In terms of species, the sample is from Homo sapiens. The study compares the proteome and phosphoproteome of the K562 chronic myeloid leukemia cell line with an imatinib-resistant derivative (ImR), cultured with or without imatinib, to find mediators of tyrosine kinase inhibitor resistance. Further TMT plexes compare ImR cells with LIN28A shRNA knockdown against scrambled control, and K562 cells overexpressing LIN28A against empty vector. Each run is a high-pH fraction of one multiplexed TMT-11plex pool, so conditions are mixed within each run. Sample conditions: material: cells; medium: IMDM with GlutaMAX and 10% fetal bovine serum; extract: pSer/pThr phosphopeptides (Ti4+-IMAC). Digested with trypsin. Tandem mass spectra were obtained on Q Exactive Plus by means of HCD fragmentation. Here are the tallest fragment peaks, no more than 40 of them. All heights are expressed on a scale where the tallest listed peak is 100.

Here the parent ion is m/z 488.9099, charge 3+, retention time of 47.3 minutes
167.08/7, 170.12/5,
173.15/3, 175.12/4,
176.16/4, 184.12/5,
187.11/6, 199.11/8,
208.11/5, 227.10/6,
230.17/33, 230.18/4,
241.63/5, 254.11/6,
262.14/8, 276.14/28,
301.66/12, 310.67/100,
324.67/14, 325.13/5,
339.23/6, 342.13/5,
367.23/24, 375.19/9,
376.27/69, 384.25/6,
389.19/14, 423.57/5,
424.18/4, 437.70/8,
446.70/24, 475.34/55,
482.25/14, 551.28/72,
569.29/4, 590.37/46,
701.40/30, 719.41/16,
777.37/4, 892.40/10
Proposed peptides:
1. (+229.16)-HDS(+79.97)PEDVK(+229.16) 0.99
Molecular formula: C54[13C]8H100N13[15N]2O23P
Explained intensity: 71%
Organism: Homo sapiens
Ions assigned: 184.12 = b1++, 199.11 = internal-PE-CO, 227.10 = internal-PE, 230.17 = cleaved tag, 241.63 = b2++, 276.14 = b3-H3PO4++, 324.67 = b4-H3PO4++, 325.13 = b3++, 339.23 = a1, 342.13 = internal-PED, 367.23 = b1, 376.27 = y1, 389.19 = b5-H3PO4++, 446.70 = b6-H3PO4++, 475.34 = y2, 482.25 = b2, 551.28 = b3-H3PO4, 590.37 = y3, 701.40 = y4-H2O, 719.41 = y4, 777.37 = b5-H3PO4, 892.40 = b6-H3PO4